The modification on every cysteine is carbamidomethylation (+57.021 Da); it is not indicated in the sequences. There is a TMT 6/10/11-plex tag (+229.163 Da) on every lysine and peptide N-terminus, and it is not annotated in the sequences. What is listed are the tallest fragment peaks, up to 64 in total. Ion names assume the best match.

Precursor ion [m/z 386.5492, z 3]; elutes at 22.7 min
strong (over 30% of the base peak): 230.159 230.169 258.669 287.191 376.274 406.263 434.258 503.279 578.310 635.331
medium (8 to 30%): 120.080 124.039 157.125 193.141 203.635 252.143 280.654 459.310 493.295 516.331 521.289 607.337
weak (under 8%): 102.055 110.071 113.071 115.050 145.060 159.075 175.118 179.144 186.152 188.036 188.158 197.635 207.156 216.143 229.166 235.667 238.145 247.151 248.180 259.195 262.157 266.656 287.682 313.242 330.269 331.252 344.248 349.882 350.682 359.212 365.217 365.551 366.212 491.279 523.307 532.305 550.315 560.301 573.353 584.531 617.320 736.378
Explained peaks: internal-GG = 115.050; immonium F = 120.080; internal-SG = 145.060; y2-CH4SO++ = 230.159; cleaved tag = 230.169; a1+ = 259.195; y2++ = 262.157; b1+ = 287.191; precursor-CH4SO+++ = 365.217; y1+ = 376.274; a2+ = 406.263; b2+ = 434.258; y2-CH4SO+ = 459.310; a3+ = 493.295; b3-H2O+ = 503.279; y3-CH4SO+ = 516.331; b3+ = 521.289; y2+ = 523.307; a4+ = 550.315; b4-H2O+ = 560.301; y4-CH4SO+ = 573.353; b4+ = 578.310; a5+ = 607.337; b5-H2O+ = 617.320; b5+ = 635.331
Leading candidate: GFSGGM[+15.9949]K
Reliability: confident
Elemental formula: C45[13C]8H86N10[15N]2O14S
Error: -5.0 ppm
Share of listed intensity explained: 71%
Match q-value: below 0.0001
Measured neutral mass: 1156.626 Da

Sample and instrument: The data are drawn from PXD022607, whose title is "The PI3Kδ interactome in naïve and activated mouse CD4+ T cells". Sample organism: Mus musculus. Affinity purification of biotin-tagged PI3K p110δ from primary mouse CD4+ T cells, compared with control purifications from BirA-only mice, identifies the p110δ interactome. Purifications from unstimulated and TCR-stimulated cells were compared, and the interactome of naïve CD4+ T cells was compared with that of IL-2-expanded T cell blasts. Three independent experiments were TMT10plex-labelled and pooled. Proteins were cut into peptides with trypsin. Mass spectrometer: Q Exactive Plus. Fragmentation method: HCD.